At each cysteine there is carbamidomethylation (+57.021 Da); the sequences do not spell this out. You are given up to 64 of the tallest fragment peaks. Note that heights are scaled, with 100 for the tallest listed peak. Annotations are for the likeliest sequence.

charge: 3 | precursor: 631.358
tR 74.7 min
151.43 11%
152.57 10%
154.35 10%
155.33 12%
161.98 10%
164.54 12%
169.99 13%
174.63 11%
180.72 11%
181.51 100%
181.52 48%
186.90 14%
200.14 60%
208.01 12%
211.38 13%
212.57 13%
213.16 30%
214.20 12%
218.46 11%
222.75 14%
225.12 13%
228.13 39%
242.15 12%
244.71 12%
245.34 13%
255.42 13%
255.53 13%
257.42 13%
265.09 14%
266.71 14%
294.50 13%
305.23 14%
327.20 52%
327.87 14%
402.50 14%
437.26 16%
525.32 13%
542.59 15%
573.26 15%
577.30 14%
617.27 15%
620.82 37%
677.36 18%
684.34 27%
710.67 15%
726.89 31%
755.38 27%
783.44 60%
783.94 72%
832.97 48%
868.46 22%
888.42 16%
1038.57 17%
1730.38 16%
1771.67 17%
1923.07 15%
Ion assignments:
* 684.34 = y6+
* 755.38 = y7+ +A
* 868.46 = y8+ +L
* 1038.57 = y10+ +GL
* 577.30 = y11++ +D
* 620.82 = y12++ +S
* 677.36 = y13++ +L
* 726.89 = y14++ +V
* 783.44 = y15++ +L
* 832.97 = y16++ +V
* 228.13 = b2+ +NL
* 327.20 = b3+ +V
* 200.14 = a2+
* 783.94 = y15++ iso1
Candidates:
* NLVLVLSDGLLASADHVR [0.99]
Formula: C83H142N24O26
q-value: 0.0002
Taxon: Chlamydomonas reinhardtii
Residues whose order the peaks leave open: N1-L2, G9-L10, S13-R18

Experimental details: Organism(s): Chlamydomonas reinhardtii. Deciliated cilia cross-linked in situ with 1 mM DSSO, acetone precipitated, reduced, alkylated, digested with trypsin/LysC, C18 desalted, fractionated by Superdex 30 size exclusion chromatography; Orbitrap Eclipse LC-MS with FAIMS at several compensation voltages. Digestion: trypsin. Spectrometer: Orbitrap Eclipse.